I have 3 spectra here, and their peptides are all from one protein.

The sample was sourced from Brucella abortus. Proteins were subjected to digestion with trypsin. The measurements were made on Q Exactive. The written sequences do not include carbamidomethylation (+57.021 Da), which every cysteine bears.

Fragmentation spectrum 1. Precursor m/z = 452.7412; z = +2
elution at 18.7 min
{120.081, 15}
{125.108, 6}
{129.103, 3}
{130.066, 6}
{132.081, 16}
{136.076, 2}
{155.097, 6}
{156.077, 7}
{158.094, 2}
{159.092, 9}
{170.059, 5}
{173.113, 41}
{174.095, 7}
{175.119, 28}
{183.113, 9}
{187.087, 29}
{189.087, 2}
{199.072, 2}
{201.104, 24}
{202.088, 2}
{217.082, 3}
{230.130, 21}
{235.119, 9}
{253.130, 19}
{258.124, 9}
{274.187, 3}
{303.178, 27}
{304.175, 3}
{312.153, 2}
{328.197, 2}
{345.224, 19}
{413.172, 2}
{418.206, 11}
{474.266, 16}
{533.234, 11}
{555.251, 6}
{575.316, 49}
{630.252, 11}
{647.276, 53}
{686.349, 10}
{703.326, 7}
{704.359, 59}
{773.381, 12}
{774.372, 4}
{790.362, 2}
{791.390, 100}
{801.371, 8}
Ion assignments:
y1: 175.12
y2: 274.19
y3: 345.22
y4: 474.27
y5: 575.32
y6: 704.36
y7: 791.39
y1-NH3: 158.09
y3-NH3: 328.20
y6-H2O: 686.35
y7-H2O: 773.38
y7-NH3: 774.37
b2-H2O: 183.11
b3-H2O: 312.15
int(SE-CO): 189.09
int(SE-H2O): 199.07
int(SE): 217.08
Candidates: {"LSETEAVR": 0.99}
Likely also present: AWNDDGAR (2+, m/z 452.70): b2 258.12, y3 303.18, y4 418.21, y5 533.23, y6 647.28

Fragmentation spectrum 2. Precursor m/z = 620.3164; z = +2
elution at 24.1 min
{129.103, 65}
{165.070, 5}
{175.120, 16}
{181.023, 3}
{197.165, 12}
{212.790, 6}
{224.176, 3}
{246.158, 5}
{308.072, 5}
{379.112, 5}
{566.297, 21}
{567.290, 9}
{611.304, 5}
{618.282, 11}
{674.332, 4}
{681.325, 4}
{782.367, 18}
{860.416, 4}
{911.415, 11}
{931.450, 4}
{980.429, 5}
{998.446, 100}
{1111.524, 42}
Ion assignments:
y1: 175.12
y4: 566.30
y5: 681.33
y6: 782.37
y7: 911.42
y8: 998.45
y9: 1111.52
b6: 674.33
y8-H2O: 980.43
b2-H2O: 224.18
prec-H2O++: 611.30
Candidates: {"KLSETDYVER": 0.99}

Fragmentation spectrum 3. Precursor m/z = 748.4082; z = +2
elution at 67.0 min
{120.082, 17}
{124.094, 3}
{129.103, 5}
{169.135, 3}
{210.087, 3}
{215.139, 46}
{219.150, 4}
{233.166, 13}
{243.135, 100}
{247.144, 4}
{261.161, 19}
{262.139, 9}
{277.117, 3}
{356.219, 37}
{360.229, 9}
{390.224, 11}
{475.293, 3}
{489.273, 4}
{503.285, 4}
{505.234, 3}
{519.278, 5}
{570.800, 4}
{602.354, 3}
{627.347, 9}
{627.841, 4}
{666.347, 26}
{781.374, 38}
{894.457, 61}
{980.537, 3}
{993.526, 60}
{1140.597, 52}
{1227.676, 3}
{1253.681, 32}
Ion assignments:
y2: 262.14
y4: 519.28
y5: 666.35
y6: 781.37
y7: 894.46
y8: 993.53
y9: 1140.60
y9++: 570.80
y10: 1253.68
y10++: 627.35
b2: 243.14
b3: 356.22
b4: 503.29
b5: 602.35
y1-H2O: 129.10
a2: 215.14
a4: 475.29
int(FV-CO): 219.15
int(LF-CO): 233.17
int(FV): 247.14
int(LF): 261.16
int(FE): 277.12
int(LFV): 360.23
int(ELFV): 489.27
int(IDFE): 505.23
immonium F: 120.08
Candidates: {"LELFVIDFEKDK": 0.99}

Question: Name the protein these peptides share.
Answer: Hypothetical transcriptional regulator (BruAb1_1750, Q57BB6).

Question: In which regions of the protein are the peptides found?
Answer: LELFVIDFEKDK (47-58), KLSETDYVER (75-84), LSETEAVR (160-167).

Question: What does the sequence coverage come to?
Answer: The coverage comes to 30 of 194 residues, or 15%.